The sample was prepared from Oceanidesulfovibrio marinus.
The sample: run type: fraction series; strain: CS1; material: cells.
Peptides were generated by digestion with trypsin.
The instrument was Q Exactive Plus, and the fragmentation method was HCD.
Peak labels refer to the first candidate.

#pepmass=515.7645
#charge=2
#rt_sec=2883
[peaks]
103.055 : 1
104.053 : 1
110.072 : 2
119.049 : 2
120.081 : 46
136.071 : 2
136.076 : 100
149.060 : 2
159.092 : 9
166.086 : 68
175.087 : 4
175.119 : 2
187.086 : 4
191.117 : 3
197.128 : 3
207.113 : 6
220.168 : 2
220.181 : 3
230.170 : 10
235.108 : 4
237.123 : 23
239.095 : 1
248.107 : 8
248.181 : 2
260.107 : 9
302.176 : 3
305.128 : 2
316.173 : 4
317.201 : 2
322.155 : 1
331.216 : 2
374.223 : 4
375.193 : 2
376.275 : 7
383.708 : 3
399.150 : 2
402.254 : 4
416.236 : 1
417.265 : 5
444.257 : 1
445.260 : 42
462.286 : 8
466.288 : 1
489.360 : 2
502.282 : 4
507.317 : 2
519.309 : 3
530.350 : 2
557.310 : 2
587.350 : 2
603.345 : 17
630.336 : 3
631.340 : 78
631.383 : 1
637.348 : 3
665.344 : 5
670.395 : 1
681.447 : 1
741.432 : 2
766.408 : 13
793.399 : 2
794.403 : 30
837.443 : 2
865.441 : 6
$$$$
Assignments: [(166.086, "y(1) +F"), (237.123, "y(2) +A"), (317.201, "b(1) +[TMT6plex]-S"), (374.223, "b(2) +G"), (445.260, "b(3) +A"), (631.340, "b(4) +W"), (794.403, "b(5) +Y"), (865.441, "b(6) +A"), (417.265, "a(3)"), (603.345, "a(4)"), (766.408, "a(5)"), (837.443, "a(6)"), (207.113, "YA-CO internal"), (235.108, "YA internal"), (120.081, "Imm-F"), (136.076, "Imm-Y"), (159.092, "Imm-W"), (230.170, "intact tag")]
Candidates:
* [TMT6plex]-SGAWYAF - confident, 98%
Theoretical neutral mass: 1029.5123 Da; Matched intensity: 78%; Cleavages seen: 6 of 6; From protein: Protein RecA (recA, A0ABX6NL52); Position in protein: 294-300; Protein's organism: Oceanidesulfovibrio marinus; Precursor neutral mass: 1029.514 Da; Cleavage: one end was not made by the enzyme; Residues whose order the peaks leave open: none